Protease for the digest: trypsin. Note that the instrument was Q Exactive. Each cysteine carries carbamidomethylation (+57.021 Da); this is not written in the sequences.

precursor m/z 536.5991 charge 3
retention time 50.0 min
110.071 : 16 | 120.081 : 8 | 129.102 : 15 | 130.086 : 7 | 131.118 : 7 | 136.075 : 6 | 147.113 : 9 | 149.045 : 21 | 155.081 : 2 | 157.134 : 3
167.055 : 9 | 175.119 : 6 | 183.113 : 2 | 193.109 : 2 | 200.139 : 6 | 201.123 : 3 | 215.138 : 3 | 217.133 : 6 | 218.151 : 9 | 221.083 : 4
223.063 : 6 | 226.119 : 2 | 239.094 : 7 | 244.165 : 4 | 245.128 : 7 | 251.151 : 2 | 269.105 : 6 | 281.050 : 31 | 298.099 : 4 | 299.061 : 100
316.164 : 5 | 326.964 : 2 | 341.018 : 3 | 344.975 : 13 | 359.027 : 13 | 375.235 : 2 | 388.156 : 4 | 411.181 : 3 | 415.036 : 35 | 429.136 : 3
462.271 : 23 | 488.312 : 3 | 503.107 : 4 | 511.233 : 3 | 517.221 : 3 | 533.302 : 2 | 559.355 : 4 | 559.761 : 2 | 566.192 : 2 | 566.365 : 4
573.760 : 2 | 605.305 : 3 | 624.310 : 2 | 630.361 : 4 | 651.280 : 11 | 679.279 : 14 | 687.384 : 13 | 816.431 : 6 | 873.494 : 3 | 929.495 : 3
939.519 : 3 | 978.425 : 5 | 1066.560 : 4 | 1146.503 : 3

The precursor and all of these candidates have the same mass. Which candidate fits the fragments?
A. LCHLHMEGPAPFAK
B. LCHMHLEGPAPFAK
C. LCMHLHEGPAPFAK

Option B, LCHMHLEGPAPFAK. Tally of matched b and y ions: 12 for A, 15 for B and 12 for C.

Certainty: near certain
Matched peaks:
110.071,H immonium
120.081,F immonium
129.102,y1-H2O
130.086,y1-NH3
147.113,y1
183.113,y3^2
200.139,y2-H2O
201.123,y2-NH3
218.151,y2
226.119,internal-GPA
316.164,internal-APF
411.181,b3
429.136,internal-CHM
462.271,y4
511.233,internal-MHLE
533.302,y5
566.192,internal-CHMH
573.760,b10^2
630.361,y6
651.280,a5
679.279,b5
687.384,y7
816.431,y8
929.495,y9
978.425,b8
1066.560,y10
1146.503,b10